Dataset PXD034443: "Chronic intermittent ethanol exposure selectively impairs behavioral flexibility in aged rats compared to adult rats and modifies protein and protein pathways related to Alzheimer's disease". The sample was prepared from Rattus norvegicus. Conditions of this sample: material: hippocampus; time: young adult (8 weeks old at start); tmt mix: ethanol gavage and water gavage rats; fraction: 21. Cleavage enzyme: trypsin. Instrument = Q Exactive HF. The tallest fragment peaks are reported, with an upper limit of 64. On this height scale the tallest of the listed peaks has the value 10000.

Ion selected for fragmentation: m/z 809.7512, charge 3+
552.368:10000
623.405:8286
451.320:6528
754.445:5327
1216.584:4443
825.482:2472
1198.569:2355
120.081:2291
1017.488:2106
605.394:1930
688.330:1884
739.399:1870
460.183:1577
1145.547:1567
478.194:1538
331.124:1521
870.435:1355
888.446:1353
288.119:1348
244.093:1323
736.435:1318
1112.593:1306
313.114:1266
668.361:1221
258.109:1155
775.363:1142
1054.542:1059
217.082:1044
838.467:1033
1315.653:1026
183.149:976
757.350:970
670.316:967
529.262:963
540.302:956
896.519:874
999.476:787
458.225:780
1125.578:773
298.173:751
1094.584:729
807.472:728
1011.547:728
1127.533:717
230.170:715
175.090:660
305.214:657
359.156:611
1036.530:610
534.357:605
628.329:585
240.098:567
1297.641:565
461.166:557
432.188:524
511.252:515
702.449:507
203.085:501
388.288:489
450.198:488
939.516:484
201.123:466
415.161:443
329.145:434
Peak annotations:
552.37,y2+
623.41,y3+
451.32,y1+
754.45,y4+
1216.58,b11+
825.48,y5+
1198.57,b11-H2O+
120.08,immonium F
1017.49,b9+
605.39,y3-H2O+
688.33,b6+
460.18,b4-H2O+
1145.55,b10+
478.19,b4+
331.12,b3+
870.44,b8-H2O+
888.45,b8+
288.12,internal-TDA
244.09,b2+
736.44,y4-H2O+
1112.59,y8+
313.11,b3-H2O+
668.36,internal-PISLEQ
258.11,internal-EQ
775.36,b7+
217.08,internal-TD
1315.65,b12+
757.35,b7-H2O+
670.32,b6-H2O+
540.30,internal-PISLE
896.52,y6+
999.48,b9-H2O+
458.23,internal-SLEQ
1094.58,y8-H2O+
807.47,y5-H2O+
1011.55,y7+
1127.53,b10-H2O+
175.09,internal-AM-CO
305.21,whole tag
359.16,internal-TDAA
534.36,y2-H2O+
240.10,internal-EQ-H2O
1297.64,b12-H2O+
461.17,b4-NH3+
203.09,internal-AM
450.20,a4+
201.12,internal-IS
329.15,internal-EQA
Call: QDSFPISLEQAVTDAAMATK(+304.21), 0.99
Calculated mass: 2426.2324 Da
Precursor mass error: -0.3 ppm
Backbone bonds with an ion: 17 of 19
From protein: Microtubule-associated protein 2 (Map2, P15146)
Species: Rattus norvegicus
Neutral mass: 2426.232 Da
Residues whose order the peaks leave open: Q1-D2, P5-I6